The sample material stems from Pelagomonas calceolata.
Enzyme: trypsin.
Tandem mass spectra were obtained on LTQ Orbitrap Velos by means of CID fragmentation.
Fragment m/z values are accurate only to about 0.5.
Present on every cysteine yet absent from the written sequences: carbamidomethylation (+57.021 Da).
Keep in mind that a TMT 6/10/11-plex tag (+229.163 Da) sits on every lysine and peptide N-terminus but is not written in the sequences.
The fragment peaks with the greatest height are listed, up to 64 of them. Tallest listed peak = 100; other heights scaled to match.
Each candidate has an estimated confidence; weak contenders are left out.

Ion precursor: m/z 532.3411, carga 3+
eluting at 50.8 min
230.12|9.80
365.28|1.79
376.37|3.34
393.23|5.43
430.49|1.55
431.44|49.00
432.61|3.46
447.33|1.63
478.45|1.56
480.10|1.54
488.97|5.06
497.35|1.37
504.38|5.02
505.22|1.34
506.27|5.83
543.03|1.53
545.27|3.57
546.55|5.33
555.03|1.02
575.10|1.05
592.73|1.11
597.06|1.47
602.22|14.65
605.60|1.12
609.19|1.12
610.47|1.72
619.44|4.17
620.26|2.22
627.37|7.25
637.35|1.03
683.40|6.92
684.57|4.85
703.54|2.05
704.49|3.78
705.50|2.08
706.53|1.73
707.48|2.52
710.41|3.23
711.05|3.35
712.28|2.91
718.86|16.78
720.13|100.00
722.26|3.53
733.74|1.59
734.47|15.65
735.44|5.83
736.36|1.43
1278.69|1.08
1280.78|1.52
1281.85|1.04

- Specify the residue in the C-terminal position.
  That is lysine (K).

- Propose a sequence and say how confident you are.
  YLLDKGAK (0.99)

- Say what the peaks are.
  376.37 = y1; 504.38 = y3; 431.44 = y4 2+; 488.97 = y5 2+; 545.27 = y6 2+; 602.22 = y7 2+; 393.23 = b1; 506.27 = b2; 619.44 = b3; 734.47 = b4; 546.55 = b5 2+; 505.22 = y3 M+1; 620.26 = b3 M+1; 735.44 = b4 M+1

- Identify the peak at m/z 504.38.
  m/z 504.38, ion y3, the last 3 residues (GAK), charge 1+.

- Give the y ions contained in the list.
  y1, y3, y4, y5, y6 and y7.